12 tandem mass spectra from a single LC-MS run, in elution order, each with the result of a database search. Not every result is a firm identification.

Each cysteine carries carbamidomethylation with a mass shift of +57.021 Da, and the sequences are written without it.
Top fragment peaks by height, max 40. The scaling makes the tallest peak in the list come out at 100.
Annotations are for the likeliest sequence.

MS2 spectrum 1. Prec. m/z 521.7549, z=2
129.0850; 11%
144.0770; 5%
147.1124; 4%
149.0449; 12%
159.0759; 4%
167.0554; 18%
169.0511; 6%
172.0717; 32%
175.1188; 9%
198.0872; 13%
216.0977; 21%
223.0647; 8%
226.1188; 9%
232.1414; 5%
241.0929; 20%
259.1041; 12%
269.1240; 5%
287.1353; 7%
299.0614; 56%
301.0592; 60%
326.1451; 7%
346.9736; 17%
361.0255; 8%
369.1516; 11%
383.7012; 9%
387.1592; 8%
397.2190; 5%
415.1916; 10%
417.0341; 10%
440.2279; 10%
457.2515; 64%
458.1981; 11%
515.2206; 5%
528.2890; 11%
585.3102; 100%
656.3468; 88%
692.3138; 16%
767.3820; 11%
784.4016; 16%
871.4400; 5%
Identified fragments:
y_1+: 175.1188
y_2+: 232.1414
y_4+: 457.2515
y_5+: 528.2890
y_6+: 585.3102
y_7+: 656.3468
y_8+: 784.4016
y_9+: 871.4400
b_2+: 172.0717
b_3+: 259.1041
b_4+: 387.1592
b_5+: 458.1981
b_6+: 515.2206
y_4-NH3+: 440.2279
y_8-NH3+: 767.3820
b_3-H2O+: 241.0929
b_4-H2O+: 369.1516
a_2+: 144.0770
AS internal: 159.0759
SQ-H2O internal: 198.0872
SQ internal: 216.0977
PQ internal: 226.1188
ASQ-H2O internal: 269.1240
ASQ internal: 287.1353
Possible peptides:
1. (+43.01)-GASQAGAPQGR, probability 0.90

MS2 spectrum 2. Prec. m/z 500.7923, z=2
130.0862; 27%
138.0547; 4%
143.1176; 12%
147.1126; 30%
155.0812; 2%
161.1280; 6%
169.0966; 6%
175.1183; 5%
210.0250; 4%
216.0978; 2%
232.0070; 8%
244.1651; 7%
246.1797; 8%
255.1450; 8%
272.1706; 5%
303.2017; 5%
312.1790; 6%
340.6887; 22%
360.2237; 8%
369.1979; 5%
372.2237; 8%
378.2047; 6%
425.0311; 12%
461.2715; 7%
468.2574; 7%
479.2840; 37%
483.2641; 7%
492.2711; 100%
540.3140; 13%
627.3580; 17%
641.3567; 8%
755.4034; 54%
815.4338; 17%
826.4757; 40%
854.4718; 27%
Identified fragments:
y_1+: 147.1126
y_2+: 246.1797
y_4+: 461.2715
b_5+: 540.3140
b_7+: 755.4034
b_7++: 378.2047
b_8+: 854.4718
y_1-NH3+: 130.0862
y_8-H2O+: 826.4757
b_7-H2O++: 369.1979
SQ internal: 216.0978
Possible peptides:
1. (+43.01)-LSPKASQVK, probability 0.60

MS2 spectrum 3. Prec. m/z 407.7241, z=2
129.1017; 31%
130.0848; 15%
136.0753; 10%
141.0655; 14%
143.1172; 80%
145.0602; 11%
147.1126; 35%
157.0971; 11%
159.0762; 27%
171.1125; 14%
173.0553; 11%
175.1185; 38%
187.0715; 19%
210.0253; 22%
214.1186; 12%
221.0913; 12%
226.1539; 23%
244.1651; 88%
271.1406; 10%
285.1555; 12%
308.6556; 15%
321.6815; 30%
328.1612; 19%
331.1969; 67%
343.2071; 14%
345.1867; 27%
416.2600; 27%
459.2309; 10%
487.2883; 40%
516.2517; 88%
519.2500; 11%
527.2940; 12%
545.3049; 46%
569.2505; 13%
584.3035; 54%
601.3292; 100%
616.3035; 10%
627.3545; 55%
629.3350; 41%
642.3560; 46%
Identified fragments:
y_1+: 147.1126
y_2+: 244.1651
y_3+: 331.1969
y_5+: 487.2883
y_6+: 601.3292
b_2+: 214.1186
b_3+: 328.1612
y_1-H2O+: 129.1017
y_1-NH3+: 130.0848
y_2-H2O+: 226.1539
y_6-NH3+: 584.3035
NGV internal: 271.1406
ING internal: 285.1555
Possible peptides:
1. (+43.01)-GINGVSPK, probability 0.85

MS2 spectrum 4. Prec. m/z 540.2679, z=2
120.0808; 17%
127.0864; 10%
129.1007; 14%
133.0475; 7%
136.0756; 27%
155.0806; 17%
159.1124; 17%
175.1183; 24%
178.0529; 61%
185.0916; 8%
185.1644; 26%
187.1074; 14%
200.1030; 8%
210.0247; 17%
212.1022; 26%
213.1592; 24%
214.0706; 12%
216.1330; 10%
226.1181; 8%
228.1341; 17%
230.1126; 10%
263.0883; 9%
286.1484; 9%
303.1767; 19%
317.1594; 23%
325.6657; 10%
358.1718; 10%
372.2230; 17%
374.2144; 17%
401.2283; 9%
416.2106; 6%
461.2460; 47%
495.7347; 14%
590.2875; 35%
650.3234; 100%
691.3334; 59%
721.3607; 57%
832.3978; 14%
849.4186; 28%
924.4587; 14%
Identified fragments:
y_1+: 175.1183
y_2+: 303.1767
y_5+: 721.3607
y_6+: 849.4186
b_2+: 230.1126
b_3+: 358.1718
y_2-NH3+: 286.1484
y_6-NH3+: 832.3978
b_2-H2O+: 212.1022
Possible peptides:
1. TQQMRMQR at M+1, probability 0.95

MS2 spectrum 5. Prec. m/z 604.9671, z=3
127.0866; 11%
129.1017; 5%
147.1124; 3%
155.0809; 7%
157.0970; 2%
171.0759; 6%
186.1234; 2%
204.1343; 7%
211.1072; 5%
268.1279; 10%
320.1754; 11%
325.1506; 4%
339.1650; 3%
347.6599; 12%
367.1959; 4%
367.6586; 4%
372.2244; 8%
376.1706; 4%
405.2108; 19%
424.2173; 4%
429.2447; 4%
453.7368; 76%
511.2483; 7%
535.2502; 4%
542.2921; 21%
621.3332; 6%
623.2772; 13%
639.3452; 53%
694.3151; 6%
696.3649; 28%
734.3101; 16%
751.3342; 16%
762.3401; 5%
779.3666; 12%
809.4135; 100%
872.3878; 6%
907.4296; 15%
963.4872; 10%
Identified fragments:
y_1+: 147.1124
y_2+: 204.1343
y_4+: 372.2244
y_5+: 429.2447
y_6+: 542.2921
y_7+: 639.3452
y_7++: 320.1754
y_8+: 696.3649
y_9+: 809.4135
y_9++: 405.2108
y_10++: 453.7368
y_11+: 963.4872
b_2+: 157.0970
b_4+: 367.1959
b_5+: 424.2173
b_9+: 779.3666
b_11+: 907.4296
y_2-H2O+: 186.1234
b_9-NH3+: 762.3401
a_2+: 129.1017
GP-CO internal: 127.0866
GP internal: 155.0809
P(+15.99)G internal: 171.0759
PP(+15.99) internal: 211.1072
GPP(+15.99) internal: 268.1279
GPP(+15.99)G internal: 325.1506
AGPP(+15.99) internal: 339.1650
PP(+15.99)GPP(+15.99)G internal: 535.2502
Possible peptides:
1. VGPP(+15.99)GPSGNAGPP(+15.99)GPP(+15.99)GPAGK, probability 0.70

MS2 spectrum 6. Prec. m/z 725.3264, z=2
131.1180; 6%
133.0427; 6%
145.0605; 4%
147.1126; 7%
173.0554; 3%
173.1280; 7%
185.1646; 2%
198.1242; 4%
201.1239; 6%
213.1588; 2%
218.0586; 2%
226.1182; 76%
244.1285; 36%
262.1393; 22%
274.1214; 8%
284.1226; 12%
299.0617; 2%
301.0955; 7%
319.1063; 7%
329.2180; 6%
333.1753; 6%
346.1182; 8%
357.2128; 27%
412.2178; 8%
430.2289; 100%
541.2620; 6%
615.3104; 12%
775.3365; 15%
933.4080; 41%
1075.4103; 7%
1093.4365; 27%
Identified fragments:
y_1+: 147.1126
y_2+: 262.1393
y_3+: 333.1753
y_4+: 430.2289
y_6+: 615.3104
y_7+: 775.3365
y_9+: 933.4080
y_10+: 1093.4365
b_1+: 145.0605
b_2+: 244.1285
b_3+: 357.2128
y_4-H2O+: 412.2178
y_5-NH3+: 541.2620
b_2-H2O+: 226.1182
a_3+: 329.2180
VL-CO internal: 185.1646
VL internal: 213.1588
CG internal: 218.0586
LC internal: 274.1214
PAD internal: 284.1226
CGT-H2O internal: 301.0955
CGT internal: 319.1063
CGQ internal: 346.1182
immonium C(cam): 133.0427
Possible peptides:
1. (+43.01)-TVLCGTCGQPADK, probability 0.90

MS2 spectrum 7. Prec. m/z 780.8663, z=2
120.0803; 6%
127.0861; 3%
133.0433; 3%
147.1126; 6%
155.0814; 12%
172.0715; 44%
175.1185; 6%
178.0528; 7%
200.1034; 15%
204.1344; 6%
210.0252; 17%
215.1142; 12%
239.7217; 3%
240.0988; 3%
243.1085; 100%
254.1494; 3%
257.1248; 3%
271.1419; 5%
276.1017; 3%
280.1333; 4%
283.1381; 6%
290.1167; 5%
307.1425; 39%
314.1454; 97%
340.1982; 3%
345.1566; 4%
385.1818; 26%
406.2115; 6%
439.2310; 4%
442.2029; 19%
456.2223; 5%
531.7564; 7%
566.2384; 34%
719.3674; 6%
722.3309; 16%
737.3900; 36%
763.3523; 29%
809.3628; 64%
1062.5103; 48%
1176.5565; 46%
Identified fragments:
y_1+: 147.1126
y_2+: 307.1425
y_3+: 406.2115
y_4+: 566.2384
y_6+: 722.3309
y_7+: 809.3628
y_10+: 1062.5103
y_10++: 531.7564
y_12+: 1176.5565
b_2+: 172.0715
b_3+: 243.1085
b_4+: 314.1454
b_5+: 385.1818
b_6+: 442.2029
y_2-NH3+: 290.1167
a_3+: 215.1142
GP-CO internal: 127.0861
GP internal: 155.0814
GAA internal: 200.1034
PGV internal: 254.1494
AAGG internal: 257.1248
GAAA internal: 271.1419
AGGP internal: 283.1381
immonium C(cam): 133.0433
Possible peptides:
1. (+43.01)-AGAAAGGPGVSGVCVCK, probability 0.90

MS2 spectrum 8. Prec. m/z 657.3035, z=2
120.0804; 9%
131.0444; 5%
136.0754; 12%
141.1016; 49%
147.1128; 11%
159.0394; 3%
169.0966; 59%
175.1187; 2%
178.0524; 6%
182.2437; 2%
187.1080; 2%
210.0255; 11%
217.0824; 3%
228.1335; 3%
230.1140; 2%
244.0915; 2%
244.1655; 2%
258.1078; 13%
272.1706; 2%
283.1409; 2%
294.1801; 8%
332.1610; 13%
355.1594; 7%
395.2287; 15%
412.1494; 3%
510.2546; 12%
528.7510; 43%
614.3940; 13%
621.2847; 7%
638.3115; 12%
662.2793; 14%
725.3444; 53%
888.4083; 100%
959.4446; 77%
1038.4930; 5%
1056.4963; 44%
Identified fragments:
y_1+: 147.1128
y_2+: 294.1801
y_3+: 395.2287
y_4+: 510.2546
y_5+: 638.3115
y_6+: 725.3444
y_7+: 888.4083
y_8+: 959.4446
y_9+: 1056.4963
y_9++: 528.7510
b_1+: 159.0394
b_2+: 258.1078
b_3+: 355.1594
y_5-NH3+: 621.2847
y_9-H2O+: 1038.4930
a_1+: 131.0444
a_2+: 230.1140
PA-CO internal: 141.1016
PA internal: 169.0966
DT internal: 217.0824
QD internal: 244.0915
PAY internal: 332.1610
PAYSQD internal: 662.2793
immonium F: 120.0804
immonium Y: 136.0754
Possible peptides:
1. (+43.01)-DVPAYSQDTFK, probability 0.85

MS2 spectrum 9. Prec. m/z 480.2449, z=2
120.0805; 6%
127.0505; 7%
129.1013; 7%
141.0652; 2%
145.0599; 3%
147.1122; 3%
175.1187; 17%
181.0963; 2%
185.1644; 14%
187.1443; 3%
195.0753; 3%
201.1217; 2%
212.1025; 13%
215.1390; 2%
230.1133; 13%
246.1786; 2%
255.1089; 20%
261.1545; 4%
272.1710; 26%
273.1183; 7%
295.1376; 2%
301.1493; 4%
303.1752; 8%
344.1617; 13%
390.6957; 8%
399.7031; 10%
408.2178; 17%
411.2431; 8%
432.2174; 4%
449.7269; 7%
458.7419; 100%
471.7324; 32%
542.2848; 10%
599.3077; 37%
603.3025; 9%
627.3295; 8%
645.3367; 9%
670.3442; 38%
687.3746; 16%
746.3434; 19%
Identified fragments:
y_1+: 175.1187
y_2+: 272.1710
y_6+: 687.3746
y_7++: 408.2178
b_1+: 145.0599
b_2+: 273.1183
y_3-NH3+: 411.2431
y_4-NH3+: 542.2848
y_5-NH3+: 599.3077
y_6-NH3+: 670.3442
y_7-NH3++: 399.7031
b_2-H2O+: 255.1089
prec-NH3++: 471.7324
Possible peptides:
1. (+43.01)-TQAGMRPR, probability 0.90

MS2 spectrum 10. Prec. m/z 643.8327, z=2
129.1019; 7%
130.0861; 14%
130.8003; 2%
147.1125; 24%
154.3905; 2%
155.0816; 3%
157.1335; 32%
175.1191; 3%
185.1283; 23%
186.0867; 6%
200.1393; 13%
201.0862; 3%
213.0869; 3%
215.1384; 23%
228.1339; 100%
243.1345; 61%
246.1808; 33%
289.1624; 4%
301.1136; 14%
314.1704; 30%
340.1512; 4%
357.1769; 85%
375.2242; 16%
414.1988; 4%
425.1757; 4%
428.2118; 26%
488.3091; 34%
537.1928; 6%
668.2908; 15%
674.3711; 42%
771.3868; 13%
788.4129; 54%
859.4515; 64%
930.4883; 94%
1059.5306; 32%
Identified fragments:
y_1+: 147.1125
y_2+: 246.1808
y_3+: 375.2242
y_4+: 488.3091
y_6+: 674.3711
y_7+: 788.4129
y_8+: 859.4515
y_9+: 930.4883
y_10+: 1059.5306
b_2+: 228.1339
b_3+: 357.1769
b_4+: 428.2118
y_1-H2O+: 129.1019
y_1-NH3+: 130.0861
y_7-NH3+: 771.3868
a_2+: 200.1393
AN internal: 186.0867
EA internal: 201.0862
LE-CO internal: 215.1384
LE internal: 243.1345
NGE internal: 301.1136
LEA internal: 314.1704
NGEL internal: 414.1988
Possible peptides:
1. (+43.01)-ALEAANGELEVK, probability 0.85

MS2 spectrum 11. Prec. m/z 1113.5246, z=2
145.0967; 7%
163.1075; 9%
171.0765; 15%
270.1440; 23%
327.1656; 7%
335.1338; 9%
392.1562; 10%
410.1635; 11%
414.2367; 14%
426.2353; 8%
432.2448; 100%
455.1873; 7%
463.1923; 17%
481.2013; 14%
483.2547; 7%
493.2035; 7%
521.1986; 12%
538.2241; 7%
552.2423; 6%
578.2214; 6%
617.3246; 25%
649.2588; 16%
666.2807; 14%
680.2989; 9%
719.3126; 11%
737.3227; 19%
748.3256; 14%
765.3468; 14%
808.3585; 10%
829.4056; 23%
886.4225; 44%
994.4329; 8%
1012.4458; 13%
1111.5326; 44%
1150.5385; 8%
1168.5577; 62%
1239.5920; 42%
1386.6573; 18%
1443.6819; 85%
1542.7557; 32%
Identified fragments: no ion series assigned
Possible peptides: not identified

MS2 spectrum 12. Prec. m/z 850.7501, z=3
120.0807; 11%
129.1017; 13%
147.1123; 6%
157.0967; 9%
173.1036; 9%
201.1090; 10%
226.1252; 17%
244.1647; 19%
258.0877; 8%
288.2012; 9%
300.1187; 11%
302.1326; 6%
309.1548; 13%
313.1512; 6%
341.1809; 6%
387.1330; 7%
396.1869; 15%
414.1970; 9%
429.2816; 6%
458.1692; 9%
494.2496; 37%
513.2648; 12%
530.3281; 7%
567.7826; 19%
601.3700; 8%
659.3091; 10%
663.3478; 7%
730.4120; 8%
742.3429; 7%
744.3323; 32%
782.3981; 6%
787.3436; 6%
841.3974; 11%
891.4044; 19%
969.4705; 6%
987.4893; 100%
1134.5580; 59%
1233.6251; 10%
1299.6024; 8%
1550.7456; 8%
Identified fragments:
y_1+: 147.1123
y_2+: 244.1647
y_4+: 429.2816
y_5+: 530.3281
y_6+: 601.3700
y_7+: 730.4120
y_9+: 987.4893
y_9++: 494.2496
y_10+: 1134.5580
y_10++: 567.7826
y_11+: 1233.6251
y_14+: 1550.7456
b_3+: 313.1512
b_4+: 414.1970
b_5+: 513.2648
y_1-H2O+: 129.1017
y_9-H2O+: 969.4705
b_4-H2O+: 396.1869
b_8-H2O+: 782.3981
b_13-H2O+: 1299.6024
a_2+: 157.0967
PC internal: 258.0877
TAE internal: 302.1326
PCE internal: 387.1330
PCEA internal: 458.1692
immonium F: 120.0807
Possible peptides:
1. SPQTVSVTAETDTVFPCEATGKPK, probability 0.99

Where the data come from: The sample material stems from Homo sapiens. ECM-focused proteomics of decellularized human triple-negative breast cancer tissue, including matched adjacent tissue. The digesting enzyme was trypsin. MS/MS acquired on Q Exactive.